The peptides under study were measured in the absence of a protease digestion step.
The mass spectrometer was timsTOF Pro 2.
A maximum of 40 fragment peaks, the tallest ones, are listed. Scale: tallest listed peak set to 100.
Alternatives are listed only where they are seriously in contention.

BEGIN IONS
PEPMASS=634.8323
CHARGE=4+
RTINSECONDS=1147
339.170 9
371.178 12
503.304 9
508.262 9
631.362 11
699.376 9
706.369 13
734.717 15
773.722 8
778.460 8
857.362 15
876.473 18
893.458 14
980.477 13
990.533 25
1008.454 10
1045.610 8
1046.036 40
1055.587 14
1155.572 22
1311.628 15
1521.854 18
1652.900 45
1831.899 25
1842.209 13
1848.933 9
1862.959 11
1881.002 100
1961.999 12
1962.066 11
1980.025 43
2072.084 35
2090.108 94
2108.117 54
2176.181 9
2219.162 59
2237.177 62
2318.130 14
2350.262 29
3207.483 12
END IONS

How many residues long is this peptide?
Residues: 21.

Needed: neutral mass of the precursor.
2535.300 Da. Working: subtract the proton mass 1.00728 from the m/z, then multiply by 4.

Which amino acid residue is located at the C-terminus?
Lysine, written K.

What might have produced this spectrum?
ADLEQVEVLQKKFDDFQKDLK
Certainty: confident, 99%

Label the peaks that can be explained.
503.304 (y4), 631.362 (y5), 778.460 (y6), 893.458 (y7), 1008.454 (y8), 1155.572 (y9), 706.369 (y11^2), 1652.900 (y13), 876.473 (y14^2), 1881.002 (y15), 1980.025 (y16), 990.533 (y16^2), 2108.117 (y17), 2237.177 (y18), 2350.262 (y19), 1521.854 (y12-H2O), 1862.959 (y15-H2O), 1962.066 (y16-H2O), 2090.108 (y17-H2O), 1046.036 (y17-NH3^2), 2219.162 (y18-H2O), 980.477 (b9-NH3)

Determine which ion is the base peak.
mz=1881.002; ion=y15; description=the last 15 residues (EVLQKKFDDFQKDLK), charge 1+